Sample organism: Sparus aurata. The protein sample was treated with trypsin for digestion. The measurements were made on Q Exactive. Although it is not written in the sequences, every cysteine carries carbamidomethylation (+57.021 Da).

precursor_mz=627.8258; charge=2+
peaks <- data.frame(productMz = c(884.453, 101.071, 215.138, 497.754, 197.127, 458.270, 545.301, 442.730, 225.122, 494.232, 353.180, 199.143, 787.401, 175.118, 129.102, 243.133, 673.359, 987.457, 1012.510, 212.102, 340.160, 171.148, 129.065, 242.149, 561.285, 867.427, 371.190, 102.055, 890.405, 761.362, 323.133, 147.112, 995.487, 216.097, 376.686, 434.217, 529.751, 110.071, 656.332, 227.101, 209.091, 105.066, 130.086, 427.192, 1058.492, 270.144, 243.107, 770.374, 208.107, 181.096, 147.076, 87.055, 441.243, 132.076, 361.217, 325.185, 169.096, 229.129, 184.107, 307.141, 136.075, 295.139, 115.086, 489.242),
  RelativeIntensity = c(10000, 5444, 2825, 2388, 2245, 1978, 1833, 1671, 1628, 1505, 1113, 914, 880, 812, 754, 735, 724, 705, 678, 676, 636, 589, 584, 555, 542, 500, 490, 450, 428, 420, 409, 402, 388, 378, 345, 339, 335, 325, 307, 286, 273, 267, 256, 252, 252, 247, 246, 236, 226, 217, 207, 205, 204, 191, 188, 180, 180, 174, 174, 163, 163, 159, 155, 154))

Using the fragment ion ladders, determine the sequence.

The 2+ precursor ion, m/z 627.8258, has neutral mass 1253.637 Da.

y ions read from the C-terminal end; the starting point is water plus a proton (19.018):
y1 175.118: +156.100 = R
y 361.217: +186.099 = possibly W, or S + V
y 458.270: +97.053 = P
y 545.301: +87.031 = S
y 673.359: +128.058 = Q
y 787.401: +114.042 = N
y 884.453: +97.052 = P
y 1012.510: +128.057 = Q
End of the y ladder to MH+: 242.13 = possibly E + L/I, or K + N

b ladder, starting at 1.007 for a proton, read from the N-terminus:
b2 243.133: +242.126 = possibly E + L/I, or K + N
b3 371.190: +128.057 = Q

Result: [gap 242.126]QPNQSP[gap 186.099]R, incomplete where a mass is shown.

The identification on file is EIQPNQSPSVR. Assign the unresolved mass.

242.126 Da is EI, whose residues add up to 242.127.
186.099 Da is SV, whose residues add up to 186.100.
Calculated mass 1253.636 Da; observed 1253.637 Da.

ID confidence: very strong, 99%
Ions assigned: [(87.055, "Imm-N"), (101.071, "Imm-Q"), (102.055, "a1"), (175.118, "y1"), (184.107, "internal-PN-CO"), (212.102, "internal-PN"), (215.138, "a2"), (216.097, "internal-QS"), (225.122, "b2-H2O"), (242.149, "internal-IQ"), (243.107, "internal-NQ"), (243.133, "b2"), (340.160, "internal-QPN"), (353.180, "b3-H2O"), (361.217, "y3"), (371.190, "b3"), (427.192, "internal-PNQS"), (434.217, "y8-NH3^2+"), (441.243, "y4-NH3"), (442.730, "y8^2+"), (458.270, "y4"), (497.754, "y9-H2O^2+"), (545.301, "y5"), (656.332, "y6-NH3"), (673.359, "y6"), (770.374, "y7-NH3"), (787.401, "y7"), (867.427, "y8-NH3"), (884.453, "y8"), (995.487, "y9-NH3"), (1012.510, "y9")]
Probably co-isolated: VVAPEAEPESTK (2+), giving y1 147.112, b2 199.143, y5 561.285, y7 761.362, y8 890.405, y9 987.457, y10 1058.492